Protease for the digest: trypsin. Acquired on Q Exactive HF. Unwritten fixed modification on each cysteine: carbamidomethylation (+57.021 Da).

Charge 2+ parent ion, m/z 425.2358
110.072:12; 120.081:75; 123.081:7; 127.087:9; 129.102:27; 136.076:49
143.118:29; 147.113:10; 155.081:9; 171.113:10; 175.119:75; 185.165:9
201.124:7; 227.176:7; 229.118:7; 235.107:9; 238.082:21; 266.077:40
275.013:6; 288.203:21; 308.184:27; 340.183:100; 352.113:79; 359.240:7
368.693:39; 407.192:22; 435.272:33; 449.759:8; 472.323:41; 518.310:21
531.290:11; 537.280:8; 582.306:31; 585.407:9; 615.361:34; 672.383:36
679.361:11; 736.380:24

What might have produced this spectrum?
* LGPM(ox)FLR, probability 0.99

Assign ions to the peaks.
  175.12 y1+
  288.20 y2+
  435.27 y3+
  582.31 y4+
  679.36 y5+
  340.18 y5++
  736.38 y6+
  368.69 y6++
  171.11 b2+
  518.31 y4-CH4SO+
  615.36 y5-CH4SO+
  308.18 y5-CH4SO++
  672.38 y6-CH4SO+
  143.12 a2+
  127.09 internal GP-CO
  155.08 internal GP
  120.08 imm F